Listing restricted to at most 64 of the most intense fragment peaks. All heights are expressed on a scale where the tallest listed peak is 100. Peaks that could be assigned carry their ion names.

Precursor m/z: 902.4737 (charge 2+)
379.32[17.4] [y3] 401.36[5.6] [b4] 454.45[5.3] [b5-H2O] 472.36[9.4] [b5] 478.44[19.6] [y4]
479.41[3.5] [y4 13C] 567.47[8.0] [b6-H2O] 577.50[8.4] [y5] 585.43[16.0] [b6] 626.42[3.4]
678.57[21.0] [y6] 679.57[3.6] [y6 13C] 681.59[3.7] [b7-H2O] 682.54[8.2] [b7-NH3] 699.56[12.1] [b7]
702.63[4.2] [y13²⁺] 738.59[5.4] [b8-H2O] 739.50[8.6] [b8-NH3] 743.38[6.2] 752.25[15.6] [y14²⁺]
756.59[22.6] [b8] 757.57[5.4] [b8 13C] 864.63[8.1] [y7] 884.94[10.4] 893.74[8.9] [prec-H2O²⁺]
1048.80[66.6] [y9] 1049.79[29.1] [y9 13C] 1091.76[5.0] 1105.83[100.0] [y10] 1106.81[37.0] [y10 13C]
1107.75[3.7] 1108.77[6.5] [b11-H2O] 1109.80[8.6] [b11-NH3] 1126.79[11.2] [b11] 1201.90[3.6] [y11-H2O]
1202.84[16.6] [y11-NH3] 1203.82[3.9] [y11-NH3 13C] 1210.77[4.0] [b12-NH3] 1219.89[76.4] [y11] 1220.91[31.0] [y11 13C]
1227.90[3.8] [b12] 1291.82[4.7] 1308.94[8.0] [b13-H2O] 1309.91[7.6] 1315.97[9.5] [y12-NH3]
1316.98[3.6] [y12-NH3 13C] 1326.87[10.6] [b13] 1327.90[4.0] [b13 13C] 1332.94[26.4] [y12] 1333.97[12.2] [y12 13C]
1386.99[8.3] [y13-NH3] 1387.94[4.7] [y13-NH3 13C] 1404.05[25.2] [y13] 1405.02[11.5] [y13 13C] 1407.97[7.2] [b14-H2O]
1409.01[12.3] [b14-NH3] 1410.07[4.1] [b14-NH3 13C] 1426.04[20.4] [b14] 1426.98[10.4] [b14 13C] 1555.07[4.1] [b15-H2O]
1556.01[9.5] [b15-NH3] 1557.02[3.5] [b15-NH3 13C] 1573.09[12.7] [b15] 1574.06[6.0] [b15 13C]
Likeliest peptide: DSVVALNGPSWTVVFGR
Confidence in the match: 99%
Molecular formula: C82H126N22O24; Calculated mass: 1802.9315 Da; Precursor mass error: +0.7 ppm; Bonds covered: 12 of 16

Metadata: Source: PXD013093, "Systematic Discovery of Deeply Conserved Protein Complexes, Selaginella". The material is from Selaginella moellendorffii. Conditions of this sample: run type: fraction series; material: green tissue; extract: native protein extract, size exclusion chromatography; fraction: SEC fraction 30. Protease: trypsin. What were the spectra measured on? Orbitrap Fusion Lumos. Fragment masses are of low resolution, good to about 0.5 m/z.